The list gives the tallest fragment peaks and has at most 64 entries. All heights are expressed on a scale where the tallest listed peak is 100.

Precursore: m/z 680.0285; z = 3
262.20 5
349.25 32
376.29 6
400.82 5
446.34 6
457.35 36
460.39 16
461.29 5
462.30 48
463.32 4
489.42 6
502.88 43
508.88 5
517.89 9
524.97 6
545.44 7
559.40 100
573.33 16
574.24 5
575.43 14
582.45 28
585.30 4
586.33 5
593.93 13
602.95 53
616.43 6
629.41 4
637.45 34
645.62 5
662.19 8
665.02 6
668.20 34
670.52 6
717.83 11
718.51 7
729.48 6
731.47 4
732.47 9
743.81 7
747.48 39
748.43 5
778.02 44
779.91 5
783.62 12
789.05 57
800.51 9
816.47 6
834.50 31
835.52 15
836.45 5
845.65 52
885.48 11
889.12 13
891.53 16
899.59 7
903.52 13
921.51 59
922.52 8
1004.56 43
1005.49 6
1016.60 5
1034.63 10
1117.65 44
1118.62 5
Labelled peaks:
y(2) +SR 262.20
y(3) +S 349.25
y(4) +I 462.30
y(5) +I 575.43
y(7) +N(deam)G 747.48
y(8) +S 834.50
y(9) +S 921.51
y(10) +I 1034.63
y(10)++ 517.89
b(3) +(tmt)-TTL 545.44
b(4) +A 616.43
b(5) +D 731.47
b(6) +C(cam) 891.53
b(7) +L 1004.56
b(8) +I 1117.65
b(8)++ 559.40
b(9)++ +S 602.95
b(12)++ +SN(deam)G 732.47
b(13)++ +I 789.05
b(14)++ +I 845.65
b(15)++ +S 889.12
y(7)-H2O 729.48
y(8)-H2O 816.47
y(9)-H2O 903.52
y(10)-H2O 1016.60
y(10)-H2O++ 508.88
b(9)-H2O++ 593.93
b(10)-H2O++ 637.45
y(4) iso1 463.32
y(7) iso1 748.43
y(8) iso1 835.52
y(9) iso1 922.52
b(7) iso1 1005.49
b(8) iso1 1118.62
Proposed peptide: (tmt)-TTLADC(cam)LISSN(deam)GIISSR [high, 95%]
Elemental formula: C82[13C]4H149N22[15N]O31S; Precursor mass error: +1.1 ppm; Explained intensity: 68%; Backbone bonds with an ion: 12 of 16; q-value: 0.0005; Protein: Elongation factor-like GTPase 1 (EFL1, Q7Z2Z2); Observed mass: 2037.064 Da

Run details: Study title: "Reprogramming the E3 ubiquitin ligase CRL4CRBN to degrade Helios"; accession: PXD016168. This sample is of Homo sapiens origin. Recorded for this sample: run type: fraction series; strain: Jurkat; material: cells; health: T-cell acute lymphoblastic leukemia cell line; time: 4 hours; tmt channels: vehicle (DMSO) x3, ALV1 1 µM, ALV2 1 µM; fraction: 15. The protein sample was treated with trypsin for digestion. The instrument was Orbitrap Fusion Lumos, and the fragmentation method was CID. Expect fragment mass errors of up to 0.5 m/z.